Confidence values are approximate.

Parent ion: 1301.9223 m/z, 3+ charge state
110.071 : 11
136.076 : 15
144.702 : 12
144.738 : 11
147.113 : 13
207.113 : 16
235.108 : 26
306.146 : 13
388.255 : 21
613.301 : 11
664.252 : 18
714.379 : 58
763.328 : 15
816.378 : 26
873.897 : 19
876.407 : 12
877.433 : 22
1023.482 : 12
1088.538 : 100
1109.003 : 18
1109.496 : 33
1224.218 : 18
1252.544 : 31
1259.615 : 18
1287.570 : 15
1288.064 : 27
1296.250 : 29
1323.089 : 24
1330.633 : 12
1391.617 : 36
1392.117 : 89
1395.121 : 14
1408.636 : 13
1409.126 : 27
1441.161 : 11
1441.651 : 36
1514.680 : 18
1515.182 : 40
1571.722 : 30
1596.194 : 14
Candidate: YAAENDVLFVHAAGNDGANLDDYENHPNYPNDQIK
Assignment confidence: high, 99%
Formula: C170H243N47O60
Theoretical neutral mass: 3902.7408 Da
Source protein: Peptidase S8 and S53 subtilisin kexin sedolisin (Celly_1303, F0RH90)
Taxon: Cellulophaga lytica
Precursor neutral mass: 3902.745 Da
Order not fixed by the main ion series: Y1-A2, E4-D6, A13-D16, G17-D21, Y23-N25, P27-N28, P30-D32, Q33-I34
Peak labels:
110.071 : 11 imm(H)
136.076 : 15 imm(Y)
144.702 : 12 ?
144.738 : 11 ?
147.113 : 13 y1
207.113 : 16 a2
235.108 : 26 b2
306.146 : 13 b3
388.255 : 21 y3
613.301 : 11 y10(2+)
664.252 : 18 b6
714.379 : 58 y6
763.328 : 15 b7
816.378 : 26 y13(2+)
873.897 : 19 y14(2+)
876.407 : 12 b8
877.433 : 22 y7
1023.482 : 12 b9
1088.538 : 100 y9
1109.003 : 18 y19(2+)
1109.496 : 33 y19(2+) 13C
1224.218 : 18 ?
1252.544 : 31 ?
1259.615 : 18 b11
1287.570 : 15 y23(2+)
1288.064 : 27 y23(2+) 13C
1296.250 : 29 p-NH3(3+)
1323.089 : 24 y24(2+)
1330.633 : 12 b12
1391.617 : 36 y25(2+)
1392.117 : 89 y25(2+) 13C
1395.121 : 14 ?
1408.636 : 13 b26(2+)
1409.126 : 27 b26(2+) 13C
1441.161 : 11 y26(2+)
1441.651 : 36 b14-NH3
1514.680 : 18 y27(2+)
1515.182 : 40 y27(2+) 13C
1571.722 : 30 ?
1596.194 : 14 ?

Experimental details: Species listed for the study: Cellulophaga lytica and Pseudosulfitobacter pseudonitzschiae. Sample conditions: material: cells from agar colonies; medium: RMAR agar (1.2% agar). The proteins had been digested by trypsin. Run on Orbitrap Exploris 480, fragmented with HCD.